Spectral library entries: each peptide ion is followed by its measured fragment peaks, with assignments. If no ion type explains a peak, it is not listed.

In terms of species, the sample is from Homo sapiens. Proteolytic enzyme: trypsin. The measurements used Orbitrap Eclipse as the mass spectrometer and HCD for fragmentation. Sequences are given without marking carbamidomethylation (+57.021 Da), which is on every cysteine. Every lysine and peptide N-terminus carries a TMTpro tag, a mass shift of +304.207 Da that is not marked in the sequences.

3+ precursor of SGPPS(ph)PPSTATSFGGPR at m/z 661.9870
<pre>
255.144, 6 y2-NH3
312.166, 4 y3-NH3
369.187, 4 y4-NH3
386.214, 5 y4
392.246, 10 b1
431.257, 9 b2-H2O
449.267, 100 b2
533.282, 5 y5
546.320, 15 b3
587.795, 7 y12++
620.314, 10 y6
712.394, 14 b5-H3PO4
721.361, 18 y7
792.398, 18 y8
893.445, 18 y9
980.476, 24 y10
1059.518, 12 y11-H2O
1077.528, 95 y11
1174.580, 3 y12
1340.655, 10 y14-H3PO4
</pre>
Conf.: high, 99%

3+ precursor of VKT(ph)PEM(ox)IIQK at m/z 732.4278
<pre>
305.214, 38 cleaved tag
376.287, 24 a1
404.282, 34 b1
418.796, 16 b2++
451.319, 58 y1
460.314, 100 b3-H3PO4++
562.351, 13 y2-NH3
573.362, 15 b5-H3PO4++
579.378, 46 y2
692.462, 31 y3
805.545, 12 y4
919.620, 18 b3-H3PO4
1114.675, 21 y7-CH4SO
1115.678, 24 y7-CH4SO isotope
</pre>
Conf.: high, 99%

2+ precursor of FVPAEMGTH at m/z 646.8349
<pre>
110.071, 42 imm. H
156.076, 100 y1
169.097, 4 internal-PA
239.113, 10 y2-H2O
257.124, 20 y2
298.139, 17 internal-PAE
305.213, 5 cleaved tag
314.145, 16 y3
424.288, 13 a1
427.175, 6 y4-H2O
445.185, 14 y4
452.282, 69 b1
523.355, 19 a2
551.350, 93 b2
587.249, 5 internal-PAEMGT
691.442, 4 a4
719.440, 14 b4
742.317, 16 y7
848.480, 34 b5
1036.546, 5 b7
</pre>
Conf.: high, 99%

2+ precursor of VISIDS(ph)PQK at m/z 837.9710
<pre>
305.213, 30 cleaved tag
376.287, 34 a1
404.282, 85 b1
451.319, 42 y1
517.366, 44 b2
579.377, 7 y2
586.387, 9 b3-H2O
604.398, 33 b3
676.429, 86 y3
689.486, 6 a4
699.470, 9 b4-H2O
717.481, 16 b4
745.451, 24 y4-H3PO4
788.979, 100 precursor-H3PO4++
832.508, 34 b5
860.477, 30 y5-H3PO4
901.529, 41 b6-H3PO4
973.561, 6 y6-H3PO4
1060.592, 23 y7-H3PO4
1126.639, 7 b8-H3PO4
1173.676, 20 y8-H3PO4
</pre>
Conf.: high, 99%